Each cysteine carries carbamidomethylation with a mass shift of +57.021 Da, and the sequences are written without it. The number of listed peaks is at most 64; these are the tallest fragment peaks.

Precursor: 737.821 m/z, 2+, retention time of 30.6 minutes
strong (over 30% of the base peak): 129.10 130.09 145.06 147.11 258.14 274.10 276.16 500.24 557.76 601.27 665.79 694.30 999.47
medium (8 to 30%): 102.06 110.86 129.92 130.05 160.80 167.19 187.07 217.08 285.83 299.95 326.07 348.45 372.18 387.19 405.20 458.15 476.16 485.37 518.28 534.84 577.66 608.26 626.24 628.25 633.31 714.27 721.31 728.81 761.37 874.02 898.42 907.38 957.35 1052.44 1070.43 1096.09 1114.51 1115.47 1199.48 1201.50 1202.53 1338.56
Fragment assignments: y1 147.11 | y2 276.16 | y3 405.20 | y4 518.28 | y5 633.31 | y6 761.37 | y7 898.42 | y8 999.47 | y8++ 500.24 | y9 1114.51 | y9++ 557.76 | y10++ 601.27 | y11++ 665.79 | y12++ 694.30 | b2 145.06 | b3 274.10 | b5 476.16 | b7 714.27 | b9 957.35 | b10 1070.43 | b11 1199.48 | y1-H2O 129.10 | y1-NH3 130.09 | y2-H2O 258.14 | y3-H2O 387.19 | y6-H2O++ 372.18 | b5-H2O 458.15 | b10-H2O 1052.44 | precursor-H2O++ 728.81 | int. GE 187.07 | int. ES 217.08 | E immonium 102.06
Possible peptides:
* SGESN[+0.9840]THQDIEEK, 0.99
Modified residues: deamidation on N5 | Molecular formula: C58H91N17O28 | Bond coverage: 12 of 12 | Protein's organism: Homo sapiens | Precursor neutral mass: 1473.627 Da | Order taken from the database: none

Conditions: The sample was sourced from Homo sapiens. Experimental condition: material: colorectal tissue, microdissected cells (FFPE); clinical group: adenoma. Proteolysis was carried out with trypsin. Precursors were fragmented using HCD.